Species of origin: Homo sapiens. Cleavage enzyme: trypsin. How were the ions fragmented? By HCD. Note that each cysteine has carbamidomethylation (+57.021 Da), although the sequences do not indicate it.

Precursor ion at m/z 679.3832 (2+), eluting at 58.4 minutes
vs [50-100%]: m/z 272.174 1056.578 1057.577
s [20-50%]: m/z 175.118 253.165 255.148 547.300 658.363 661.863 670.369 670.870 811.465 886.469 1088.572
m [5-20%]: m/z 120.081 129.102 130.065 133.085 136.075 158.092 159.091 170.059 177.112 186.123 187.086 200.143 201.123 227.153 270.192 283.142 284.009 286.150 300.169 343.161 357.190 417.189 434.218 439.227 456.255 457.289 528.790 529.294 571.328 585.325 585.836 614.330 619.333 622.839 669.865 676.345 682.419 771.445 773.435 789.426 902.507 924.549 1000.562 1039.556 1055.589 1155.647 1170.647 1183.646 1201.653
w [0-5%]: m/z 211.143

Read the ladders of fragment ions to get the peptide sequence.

A precursor at m/z 679.3832 with charge 2+ means a neutral mass of 1356.752 Da.

Starting from water plus a proton (19.018), the y series reads from the C-terminus:
y1 175.118: +156.100 = R
y3 434.218: +259.100 = perhaps C(+57.02) + V, or M + Q (order unknown)
y4 547.300: +113.082 = L/I
y5 676.345: +129.045 = E
y6 789.426: +113.081 = L/I
y7 902.507: +113.081 = L/I
y? 1088.572: +186.065 = perhaps W, or A + D, or E + G (order unknown)
End of the y ladder to MH+: 269.19 = perhaps L/I + R (order unknown)

b ladder from the N-terminus, baseline proton = 1.007:
b2 270.192: +269.185 = perhaps L/I + R (order unknown)
b? 456.255: +186.063 = perhaps W, or A + D, or E + G (order unknown)
b? 682.419: +226.164 = perhaps L/I + L/I
b? 811.465: +129.046 = E
b? 924.549: +113.084 = L/I
b? 1055.589: +131.040 = M
b? 1183.646: +128.057 = Q
Step from the last b ion to MH+ less water: 156.10 = R

Reading, N- to C-terminus: [269.185 Da][186.063 Da]LLELMQR (unresolved stretches are given as masses). Any L could be I.

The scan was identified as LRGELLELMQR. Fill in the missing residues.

269.185: LR, 269.185 by calculation
186.063: GE, 186.064 by calculation
Its calculated mass is 1356.755 Da, and the precursor gives 1356.752.

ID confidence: secure, 99%
Fragment assignments: 175.118 -> y1, 434.218 -> y3, 547.300 -> y4, 676.345 -> y5, 789.426 -> y6, 902.507 -> y7, 1088.572 -> y9, 622.839 -> y10 2+, 270.192 -> b2, 456.255 -> b4, 682.419 -> b6, 811.465 -> b7, 924.549 -> b8, 1055.589 -> b9, 1183.646 -> b10, 158.092 -> y1-NH3, 286.150 -> y2-NH3, 417.189 -> y3-NH3, 529.294 -> y4-H2O, 614.330 -> y10-NH3 2+, 253.165 -> b2-NH3, 439.227 -> b4-NH3, 1155.647 -> a10, 670.870 -> parent-NH3 2+